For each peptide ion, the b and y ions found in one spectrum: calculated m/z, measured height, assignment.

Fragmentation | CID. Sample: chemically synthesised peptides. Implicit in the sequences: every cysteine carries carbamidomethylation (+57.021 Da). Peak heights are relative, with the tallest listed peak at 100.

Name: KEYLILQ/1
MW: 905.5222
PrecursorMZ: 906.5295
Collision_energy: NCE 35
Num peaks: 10
258.145 1 b2
260.160 1 y2
373.245 1 y3
421.208 3 b3
486.329 5 y4
534.292 11 b4
647.376 60 b5
649.392 2 y5
760.460 100 b6
778.435 3 y6

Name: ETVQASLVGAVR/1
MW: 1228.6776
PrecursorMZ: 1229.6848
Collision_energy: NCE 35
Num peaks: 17
345.224 1 y3
402.246 7 y4
458.225 1 b4
501.314 8 y5
529.262 3 b5
614.398 9 y6
616.294 3 b6
701.430 10 y7
729.378 2 b7
772.468 12 y8
828.446 5 b8
885.468 3 b9
900.526 7 y9
956.505 6 b10
999.595 13 y10
1055.573 2 b11
1100.642 100 y11

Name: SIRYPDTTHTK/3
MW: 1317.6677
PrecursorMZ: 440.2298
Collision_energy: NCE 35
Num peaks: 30
147.113 4 y1
179.116 1 b3++
193.113 2 y3++
201.123 11 b2
243.637 10 y4++
248.160 10 y2
260.648 3 b4++
294.161 46 y5++
309.174 12 b5++
351.674 1 y6++
357.224 11 b3
366.687 43 b6++
385.219 15 y3
400.201 11 y7++
417.211 10 b7++
481.733 4 y8++
486.267 26 y4
520.288 27 b4
536.265 14 b9++
559.783 100 y9++
586.788 21 b10++
587.315 46 y5
616.325 11 y10++
617.341 2 b5
702.342 13 y6
732.367 44 b6
799.394 2 y7
833.415 2 b7
934.463 2 b8
962.458 1 y8

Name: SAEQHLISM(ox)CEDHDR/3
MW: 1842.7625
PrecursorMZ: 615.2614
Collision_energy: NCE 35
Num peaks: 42
175.119 5 y1
214.106 6 y3++
271.620 6 y4++
277.122 1 b5++
288.119 9 b3
290.146 13 y2
333.664 1 b6++
336.141 2 y5++
390.206 2 b7++
416.156 17 y6++
416.178 17 b4
427.205 28 y3
433.722 3 b8++
489.674 17 y7++
507.240 10 b9++
533.190 86 y8++
542.232 36 y4
553.237 24 b5
587.255 6 b10++
589.732 43 y9++
646.274 52 y10++
651.776 2 b11++
666.321 40 b6
671.274 24 y5
709.290 2 b12++
714.803 100 y11++
777.819 6 b13++
778.833 22 y12++
779.405 72 b7
831.305 38 y6
835.333 48 b14++
843.354 78 y13++
866.437 13 b8
878.872 3 y14++
978.340 5 y7
1013.472 6 b9
1065.372 16 y8
1173.503 1 b10
1178.457 5 y9
1291.541 1 y10
1302.545 1 b11
1417.572 3 b12

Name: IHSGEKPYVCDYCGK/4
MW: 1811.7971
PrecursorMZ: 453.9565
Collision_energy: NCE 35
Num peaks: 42
147.113 1 y1
182.586 1 y3++
198.106 1 b4++
204.134 4 y2
218.119 1 b6+++
251.150 6 b2
262.627 1 b5++
264.118 5 y4++
304.824 1 b8+++
321.631 7 y5++
326.674 2 b6++
337.847 9 b9+++
338.182 9 b3
364.165 40 y3
375.201 1 b7++
391.190 59 b10+++
395.204 1 b4
401.647 23 y6++
429.533 26 b11+++
456.732 4 b8++
473.541 1 y11+++
483.887 15 b12+++
492.548 2 y12+++
506.267 100 b9++
521.559 2 y13+++
524.246 6 b5
527.228 30 y4
537.231 4 b13+++
556.238 3 b14+++
567.245 2 y14+++
581.239 2 y9++
586.282 19 b10++
642.255 52 y5
643.795 62 b11++
652.341 1 b6
725.327 6 b12++
738.318 1 y12++
749.394 1 b7
802.286 10 y6
805.342 1 b13++
912.457 1 b8
1011.526 1 b9

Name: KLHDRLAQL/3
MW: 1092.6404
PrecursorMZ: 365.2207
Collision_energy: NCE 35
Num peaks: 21
121.597 1 b2++
132.102 30 y1
190.126 2 b3++
242.186 6 b2
260.160 3 y2
300.695 1 y5++
325.690 3 b5++
331.198 1 y3
358.208 1 y6++
379.245 1 b3
382.232 4 b6++
426.738 14 y7++
444.282 1 y4
481.780 100 b8++
494.272 1 b4
600.383 1 y5
650.373 1 b5
715.410 1 y6
763.457 1 b6
834.494 1 b7
852.469 1 y7

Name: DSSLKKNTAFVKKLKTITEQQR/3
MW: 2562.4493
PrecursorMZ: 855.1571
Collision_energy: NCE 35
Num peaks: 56
290.098 2 b3
303.178 2 y2
330.190 1 b6++
331.167 1 y5++
387.211 2 b7++
387.709 2 y6++
403.182 4 b4
431.236 13 y3
438.233 1 y7++
473.254 1 b9++
502.280 4 y8++
531.277 3 b5
546.788 2 b10++
558.822 4 y9++
560.279 12 y4
596.322 9 b11++
622.870 26 y10++
659.372 13 b6
660.370 21 b12++
661.326 35 y5
686.917 16 y11++
724.417 32 b13++
736.451 9 y12++
773.415 7 b7
774.410 42 y6
780.959 48 b14++
809.986 13 y13++
845.007 44 b15++
845.504 44 y14++
874.463 5 b8
875.458 100 y7
895.530 23 b16++
896.028 23 y15++
945.500 7 b9
952.072 26 b17++
953.049 59 y16++
1002.596 11 b18++
1003.553 68 y8
1017.097 96 y17++
1067.118 28 b19++
1081.144 46 y18++
1092.568 11 b10
1116.637 53 y9
1131.147 11 b20++
1137.686 16 y19++
1181.203 4 y20++
1191.637 15 b11
1195.176 13 b21++
1224.719 3 y21++
1244.732 22 y10
1319.732 10 b12
1372.827 6 y11
1447.827 2 b13
1471.896 3 y12
1560.911 1 b14
1618.964 1 y13

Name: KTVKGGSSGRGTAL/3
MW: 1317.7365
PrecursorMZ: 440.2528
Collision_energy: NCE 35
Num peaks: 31
132.102 6 y1
165.113 1 b3++
203.139 1 y2
229.160 1 b4++
230.150 1 b2
257.671 1 b5++
259.158 1 y5++
286.182 1 b6++
304.187 1 y3
329.218 2 b3
331.185 1 y7++
374.701 5 y8++
431.723 39 y10++
457.313 2 b4
495.770 9 y11++
508.286 2 b11++
514.335 1 b5
517.309 1 y5
545.304 14 y12++
558.810 3 b12++
574.331 3 y6
594.328 30 b13++
595.828 100 y13++
658.388 1 b7
661.363 2 y7
745.420 1 b8
748.395 4 y8
802.442 1 b9
805.416 1 y9
862.438 3 y10
990.533 1 y11